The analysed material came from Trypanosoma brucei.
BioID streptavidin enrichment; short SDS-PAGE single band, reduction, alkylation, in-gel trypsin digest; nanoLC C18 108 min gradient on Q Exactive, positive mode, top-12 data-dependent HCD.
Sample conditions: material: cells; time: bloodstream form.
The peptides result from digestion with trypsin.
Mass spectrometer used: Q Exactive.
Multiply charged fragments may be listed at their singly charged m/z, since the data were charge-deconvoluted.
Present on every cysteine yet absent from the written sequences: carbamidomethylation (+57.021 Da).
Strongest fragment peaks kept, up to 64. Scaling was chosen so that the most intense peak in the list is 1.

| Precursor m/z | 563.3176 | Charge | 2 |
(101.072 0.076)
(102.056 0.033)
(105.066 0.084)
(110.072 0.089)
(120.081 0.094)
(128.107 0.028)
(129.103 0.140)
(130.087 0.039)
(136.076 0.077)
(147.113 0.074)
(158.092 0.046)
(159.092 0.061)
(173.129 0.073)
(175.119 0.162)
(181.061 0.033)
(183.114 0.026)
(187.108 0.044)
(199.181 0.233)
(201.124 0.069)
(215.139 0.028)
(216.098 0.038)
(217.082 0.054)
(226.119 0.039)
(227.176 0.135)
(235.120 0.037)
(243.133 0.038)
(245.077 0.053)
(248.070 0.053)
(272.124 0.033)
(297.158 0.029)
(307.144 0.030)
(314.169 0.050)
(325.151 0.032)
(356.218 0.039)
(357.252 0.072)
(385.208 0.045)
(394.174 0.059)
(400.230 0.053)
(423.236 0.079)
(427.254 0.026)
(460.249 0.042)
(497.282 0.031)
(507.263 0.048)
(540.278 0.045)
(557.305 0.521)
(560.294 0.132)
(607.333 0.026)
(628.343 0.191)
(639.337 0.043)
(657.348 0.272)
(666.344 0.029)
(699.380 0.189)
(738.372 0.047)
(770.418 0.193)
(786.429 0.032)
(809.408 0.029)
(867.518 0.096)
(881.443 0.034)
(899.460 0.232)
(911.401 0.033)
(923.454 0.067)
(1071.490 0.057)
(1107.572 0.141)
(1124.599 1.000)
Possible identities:
1. LLEAAAPPTSR (prob. 0.99)
Modified residues: none
Chemical formula: C49H84N14O16
Calculated monoisotopic mass: 1124.6190 Da
Bonds covered: 7 of 10
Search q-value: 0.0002
Organism: Trypanosoma brucei
Neutral mass: 1124.621 Da
Order not fixed by the main ion series: P8-S10
Peak assignments: immonium E at 102.056, y1-NH3 at 158.092, y1 at 175.119, a2 at 199.181, b2 at 227.176, EAA internal at 272.124, LEA internal at 314.169, b3 at 356.218, LEAA internal at 385.208, b4 at 427.254, y4 at 460.249, y5-NH3 at 540.278, y5 at 557.305, y6 at 628.343, y7 at 699.380, y8 at 770.418, y9-H2O at 881.443, y9 at 899.460